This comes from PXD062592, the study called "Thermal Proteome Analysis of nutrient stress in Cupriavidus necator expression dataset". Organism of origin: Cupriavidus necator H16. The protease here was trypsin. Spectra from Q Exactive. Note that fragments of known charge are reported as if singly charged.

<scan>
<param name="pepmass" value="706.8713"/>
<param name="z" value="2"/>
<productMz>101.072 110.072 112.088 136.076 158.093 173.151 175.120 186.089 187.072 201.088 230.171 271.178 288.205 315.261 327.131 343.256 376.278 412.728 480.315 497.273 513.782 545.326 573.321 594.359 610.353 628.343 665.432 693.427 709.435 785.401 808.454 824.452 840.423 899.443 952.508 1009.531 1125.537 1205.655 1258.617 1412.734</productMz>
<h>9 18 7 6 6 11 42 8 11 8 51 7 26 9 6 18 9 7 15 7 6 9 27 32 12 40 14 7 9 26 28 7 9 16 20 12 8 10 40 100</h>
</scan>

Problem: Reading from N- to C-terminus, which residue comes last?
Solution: Arginine (R)

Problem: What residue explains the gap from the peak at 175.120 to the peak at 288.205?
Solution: The two peaks differ by 113.085; this matches leucine or isoleucine (L/I), residue mass 113.084.

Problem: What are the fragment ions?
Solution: imm Q 101.072, imm R-NH3 112.088, y1-NH3 158.093, y1 175.120, intact tag 230.171, y2-NH3 271.178, y2 288.205, internal PDN 327.131, y4-NH3 497.273, a4 545.326, b4 573.321, y5 628.343, b6 785.401, y7 840.423, b7 899.443, b9 1125.537, prec 1412.734

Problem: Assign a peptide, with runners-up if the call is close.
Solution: [TMT6plex]-GTGQPDNPELR [0.99]